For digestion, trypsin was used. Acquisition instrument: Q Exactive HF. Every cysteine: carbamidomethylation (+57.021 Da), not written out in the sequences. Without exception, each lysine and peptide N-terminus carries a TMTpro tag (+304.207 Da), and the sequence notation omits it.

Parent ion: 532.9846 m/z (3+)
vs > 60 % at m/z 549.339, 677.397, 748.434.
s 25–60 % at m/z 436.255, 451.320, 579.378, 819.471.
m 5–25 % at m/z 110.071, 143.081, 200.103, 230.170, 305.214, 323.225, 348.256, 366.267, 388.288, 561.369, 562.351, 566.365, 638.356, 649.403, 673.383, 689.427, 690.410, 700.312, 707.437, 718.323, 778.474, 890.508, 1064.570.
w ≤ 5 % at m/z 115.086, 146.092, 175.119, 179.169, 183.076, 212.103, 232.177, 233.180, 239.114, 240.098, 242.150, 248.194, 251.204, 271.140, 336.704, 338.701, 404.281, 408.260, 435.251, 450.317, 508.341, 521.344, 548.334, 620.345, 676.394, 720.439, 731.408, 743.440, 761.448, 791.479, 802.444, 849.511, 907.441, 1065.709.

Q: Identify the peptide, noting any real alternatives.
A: MIQAAAQQK [near certain, 99%]

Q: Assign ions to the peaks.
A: internal-AA-CO = 115.086, internal-AA = 143.081, internal-QA = 200.103, internal-IQ = 242.150, internal-QAA = 271.140, cleaved tag = 305.214, a1 = 408.260, b1 = 436.255, y1 = 451.320, a2 = 521.344, b2 = 549.339, y2-H2O = 561.369, y2-NH3 = 562.351, y2 = 579.378, a3 = 649.403, b3 = 677.397, y3-H2O = 689.427, y3-NH3 = 690.410, y3 = 707.437, a4 = 720.439, b4-NH3 = 731.408, b4 = 748.434, y4-NH3 = 761.448, y4 = 778.474, a5 = 791.479, b5-NH3 = 802.444, b5 = 819.471, y5 = 849.511, b6 = 890.508

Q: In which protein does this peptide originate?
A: Sedoheptulokinase (Shpk, A6HGI8), residues 352 to 360.

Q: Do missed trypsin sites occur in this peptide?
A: Zero.